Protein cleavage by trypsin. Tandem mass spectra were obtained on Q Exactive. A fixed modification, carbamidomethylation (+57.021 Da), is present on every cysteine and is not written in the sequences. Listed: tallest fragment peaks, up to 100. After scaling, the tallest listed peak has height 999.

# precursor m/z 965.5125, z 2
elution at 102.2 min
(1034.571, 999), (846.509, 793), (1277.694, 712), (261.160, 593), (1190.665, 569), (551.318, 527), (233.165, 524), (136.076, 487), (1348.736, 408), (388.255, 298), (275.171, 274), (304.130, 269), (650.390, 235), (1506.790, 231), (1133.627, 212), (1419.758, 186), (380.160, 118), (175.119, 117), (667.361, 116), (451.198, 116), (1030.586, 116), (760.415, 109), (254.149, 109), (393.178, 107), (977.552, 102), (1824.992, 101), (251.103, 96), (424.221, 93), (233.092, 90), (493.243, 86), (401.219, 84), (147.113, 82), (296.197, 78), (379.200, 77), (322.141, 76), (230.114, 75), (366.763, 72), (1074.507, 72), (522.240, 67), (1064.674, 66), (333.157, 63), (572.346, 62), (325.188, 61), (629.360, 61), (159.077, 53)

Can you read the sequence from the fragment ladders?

Neutral mass 1929.010 Da (precursor m/z 965.5125, 2+).

The y ions, taken from the C-terminus, build up from water plus a proton (19.018):
y1 147.113: +128.095 = K
y? 275.171: +128.058 = a mass that would fit Q, or A + G
y? 388.255: +113.084 = L/I
y? 551.318: +163.063 = Y
y? 650.390: +99.072 = V
y? 846.509: +196.119 = a mass that would fit P + V
y? 977.552: +131.043 = M
y? 1034.571: +57.019 = G
y? 1133.627: +99.056 = V
y? 1190.665: +57.038 = G
y? 1277.694: +87.029 = S
y? 1348.736: +71.042 = A
y? 1419.758: +71.022 = A
y? 1506.790: +87.032 = S
What remains between the final y ion and the whole peptide (MH+)? 423.23 = an open gap

In the b series, reading runs from the N-terminus and begins at a proton (1.007):
b2 261.160: +260.153 = a mass that would fit F + L/I
b3 424.221: +163.061 = Y

Sequence with mass gaps: (260.153 Da)YSAASGVGM(196.119 Da)VYL(128.058 Da)K. L is written for L/I.

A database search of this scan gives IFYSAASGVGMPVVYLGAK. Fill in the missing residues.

IF accounts for the 260.153 gap (calc. 260.152).
PV accounts for the 196.119 gap (calc. 196.121).
GA accounts for the 128.058 gap (calc. 128.059).
Total: 1929.007 Da calculated, 1929.010 Da from the precursor.

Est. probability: 99%
Marked peaks: 136.076 [immonium Y]; 147.113 [y1]; 159.077 [int(SA)]; 230.114 [int(SAA)]; 233.092 [int(YS-18)]; 233.165 [a2]; 251.103 [int(YS)]; 261.160 [b2]; 275.171 [y3]; 296.197 [int(PVV)]; 304.130 [int(YSA-18)]; 322.141 [int(YSA)]; 388.255 [y4]; 393.178 [int(YSAA)]; 424.221 [b3]; 493.243 [b4-18]; 551.318 [y5]; 572.346 [int(PVVYL)]; 650.390 [y6]; 846.509 [y8]; 977.552 [y9]; 1034.571 [y10]; 1133.627 [y11]; 1190.665 [y12]; 1277.694 [y13]; 1348.736 [y14]; 1419.758 [y15]; 1506.790 [y16]